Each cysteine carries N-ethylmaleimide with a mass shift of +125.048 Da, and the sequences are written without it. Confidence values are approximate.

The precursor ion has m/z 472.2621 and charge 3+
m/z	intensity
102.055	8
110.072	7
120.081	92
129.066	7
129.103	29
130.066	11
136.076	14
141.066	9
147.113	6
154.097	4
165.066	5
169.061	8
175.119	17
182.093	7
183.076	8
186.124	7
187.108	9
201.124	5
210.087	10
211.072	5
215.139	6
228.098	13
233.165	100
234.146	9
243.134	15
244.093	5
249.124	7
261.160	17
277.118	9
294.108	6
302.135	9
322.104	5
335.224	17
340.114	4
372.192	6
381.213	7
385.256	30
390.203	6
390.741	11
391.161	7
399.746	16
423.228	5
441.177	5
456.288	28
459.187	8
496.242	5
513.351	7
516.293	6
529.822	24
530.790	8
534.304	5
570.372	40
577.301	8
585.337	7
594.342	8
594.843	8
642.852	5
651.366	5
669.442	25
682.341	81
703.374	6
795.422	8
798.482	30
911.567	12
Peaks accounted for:
internal-FI-CO	233.165
imm. F	120.081
y5	570.372
y3	385.256
y7	798.482
y8²⁺	456.288
y6	669.442
y9²⁺	529.822
y1	175.119
y6²⁺	335.224
internal-FI	261.160
y7²⁺	399.746
internal-IE	243.134
b2	228.098
y8	911.567
y7-H2O²⁺	390.741
b2-H2O	210.087
internal-EF	277.118
y10²⁺ M+1	594.843
imm. E	102.055
y10²⁺	594.342
internal-EF-CO	249.124
internal-GK	186.124
y4	513.351
internal-NEF	391.161
y10-H2O²⁺	585.337
internal-EFI-H2O	372.192
internal-IE-CO	215.139
internal-EFI	390.203
internal-NE	244.093
y11²⁺	651.366
y11-NH3²⁺	642.852
b2-NH3	211.072
b3-NH3	340.114
Matches:
1. (ac)-ANEFIEVGKPLR (confidence 0.65)
Neutral mass: 1413.764 Da

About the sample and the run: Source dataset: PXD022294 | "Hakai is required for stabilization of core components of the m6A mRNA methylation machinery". organism=Drosophila melanogaster. Recorded for this sample: strain: S2R+; material: cells; genotype: control knockdown (lacZ dsRNA). The protease here was trypsin. Measured on Q Exactive Plus (HCD).